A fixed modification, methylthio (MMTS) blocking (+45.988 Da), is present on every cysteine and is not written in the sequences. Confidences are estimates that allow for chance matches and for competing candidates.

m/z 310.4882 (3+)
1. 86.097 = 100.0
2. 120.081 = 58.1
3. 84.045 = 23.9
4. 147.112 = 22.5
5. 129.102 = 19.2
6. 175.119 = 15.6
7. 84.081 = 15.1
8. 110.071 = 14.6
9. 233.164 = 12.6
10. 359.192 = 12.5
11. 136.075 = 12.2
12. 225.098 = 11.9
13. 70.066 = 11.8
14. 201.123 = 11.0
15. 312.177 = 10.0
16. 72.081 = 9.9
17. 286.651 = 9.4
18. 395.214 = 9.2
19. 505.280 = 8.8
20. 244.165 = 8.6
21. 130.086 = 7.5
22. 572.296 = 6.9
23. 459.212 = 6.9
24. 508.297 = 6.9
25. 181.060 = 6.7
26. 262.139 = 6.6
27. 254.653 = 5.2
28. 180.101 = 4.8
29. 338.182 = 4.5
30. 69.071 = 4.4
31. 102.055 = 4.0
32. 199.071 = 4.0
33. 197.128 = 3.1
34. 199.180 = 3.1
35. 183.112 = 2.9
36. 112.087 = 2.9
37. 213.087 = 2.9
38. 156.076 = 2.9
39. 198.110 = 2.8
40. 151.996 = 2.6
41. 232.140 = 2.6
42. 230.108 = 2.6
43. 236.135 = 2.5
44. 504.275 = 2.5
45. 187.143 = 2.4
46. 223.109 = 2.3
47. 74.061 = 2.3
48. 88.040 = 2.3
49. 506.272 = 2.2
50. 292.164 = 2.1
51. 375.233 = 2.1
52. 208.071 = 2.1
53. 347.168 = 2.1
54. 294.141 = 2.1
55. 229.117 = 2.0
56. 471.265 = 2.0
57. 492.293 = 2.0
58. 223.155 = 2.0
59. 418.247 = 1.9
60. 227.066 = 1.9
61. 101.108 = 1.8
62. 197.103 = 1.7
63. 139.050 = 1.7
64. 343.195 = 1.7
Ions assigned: imm. E-H2O (84.05) | imm. L/I (86.10) | imm. D (88.04) | a1 (102.06) | imm. H (110.07) | imm. R-NH3 (112.09) | y1 (175.12) | y3-CH4SO++ (198.11) | b2-H2O (227.07) | y3++ (230.11) | y4-CH4SO++ (254.65) | y4++ (286.65) | y2 (312.18) | y5++ (343.20) | y3-CH4SO (395.21) | y3 (459.21) | y4-CH4SO (508.30) | y4 (572.30)
Hits:
* EDILM[Oxidation]HR - very high, 99%
Calculated mass: 928.4437 Da
Error: -0.9 ppm
Explained intensity: 42%
From protein: Cys-Gly metallodipeptidase DUG1 (DUG1, P43616)

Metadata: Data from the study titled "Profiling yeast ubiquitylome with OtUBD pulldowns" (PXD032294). This one is from Saccharomyces cerevisiae. Conditions of this sample: material: whole cell lysate, affinity pulldown eluate; medium: YPD; time: mid-exponential phase. Proteolytic enzyme: trypsin. The spectra were recorded on Q Exactive.